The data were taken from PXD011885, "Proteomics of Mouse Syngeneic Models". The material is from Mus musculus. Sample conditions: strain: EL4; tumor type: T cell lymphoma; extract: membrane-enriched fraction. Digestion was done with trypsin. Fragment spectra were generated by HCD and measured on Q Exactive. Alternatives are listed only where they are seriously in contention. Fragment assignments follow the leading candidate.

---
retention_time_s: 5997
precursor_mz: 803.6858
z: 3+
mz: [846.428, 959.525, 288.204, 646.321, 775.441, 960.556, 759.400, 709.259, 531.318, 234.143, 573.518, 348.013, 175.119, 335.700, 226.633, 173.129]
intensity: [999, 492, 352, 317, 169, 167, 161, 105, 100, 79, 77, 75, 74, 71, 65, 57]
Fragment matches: 175.12 is y1 | 288.20 is y2 | 646.32 is y5 | 709.26 is b6 | 759.40 is y6 | 846.43 is y7 | 959.53 is y8
Call: GYC(cam)QEAYDGQDYISLNEDLR - 0.90
Calculated monoisotopic mass: 2408.0227 Da
Precursor mass error: +5.4 ppm
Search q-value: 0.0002
Order not fixed by the main ion series: G1-A6, Y7-Y12, N16-D18